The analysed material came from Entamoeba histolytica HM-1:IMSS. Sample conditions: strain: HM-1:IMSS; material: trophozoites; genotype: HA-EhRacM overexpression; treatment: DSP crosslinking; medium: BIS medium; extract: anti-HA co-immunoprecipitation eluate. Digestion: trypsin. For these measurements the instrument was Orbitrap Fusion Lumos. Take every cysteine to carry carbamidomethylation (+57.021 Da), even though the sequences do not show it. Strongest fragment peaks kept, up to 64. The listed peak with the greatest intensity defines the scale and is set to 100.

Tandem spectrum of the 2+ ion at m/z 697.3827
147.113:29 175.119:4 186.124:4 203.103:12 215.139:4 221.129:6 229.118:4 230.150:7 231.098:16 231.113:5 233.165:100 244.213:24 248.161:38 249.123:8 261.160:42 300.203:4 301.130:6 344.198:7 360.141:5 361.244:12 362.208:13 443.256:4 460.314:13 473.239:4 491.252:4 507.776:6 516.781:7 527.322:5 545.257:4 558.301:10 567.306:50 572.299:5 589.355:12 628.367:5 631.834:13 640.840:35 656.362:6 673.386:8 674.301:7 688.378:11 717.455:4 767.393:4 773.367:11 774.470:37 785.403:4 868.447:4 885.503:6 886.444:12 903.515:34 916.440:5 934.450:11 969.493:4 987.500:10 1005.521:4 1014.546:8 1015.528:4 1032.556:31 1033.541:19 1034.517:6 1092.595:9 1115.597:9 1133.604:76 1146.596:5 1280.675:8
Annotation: 147.113 [y1]; 248.161 [y2]; 361.244 [y3]; 460.314 [y4]; 589.355 [y5]; 717.455 [y6]; 774.470 [y7]; 903.515 [y8]; 1032.556 [y9]; 516.781 [y9++]; 1133.604 [y10]; 567.306 [y10++]; 1280.675 [y11]; 640.840 [y11++]; 261.160 [b2]; 362.208 [b3]; 491.252 [b4]; 934.450 [b8]; 1146.596 [b10]; 230.150 [y2-H2O]; 885.503 [y8-H2O]; 443.256 [y8-H2O++]; 1014.546 [y9-H2O]; 507.776 [y9-H2O++]; 1115.597 [y10-H2O]; 558.301 [y10-H2O++]; 631.834 [y11-H2O++]; 344.198 [b3-H2O]; 473.239 [b4-H2O]; 916.440 [b8-H2O]; 233.165 [a2]; 688.378 [precursor-H2O++]; 186.124 [GK internal]; 203.103 [TE-CO internal]; 215.139 [LT internal]; 221.129 [FT-CO internal]; 229.118 [EV internal]; 231.098 [TE internal]; 231.113 [FT-H2O internal]; 249.123 [FT internal]; 360.141 [TEE internal]
Sequences that fit:
#1 LFTEEGKEVLTK (confidence 99%)
Formula: C63H104N14O21
Calculated mass: 1392.7500 Da
Mass error: +0.6 ppm
Matched intensity: 81%
Backbone bonds with an ion: 11 of 11
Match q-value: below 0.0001
From protein: Thioredoxin reductase (EHI_155440, C4LW95)
Location: 100-111
Organism: Entamoeba histolytica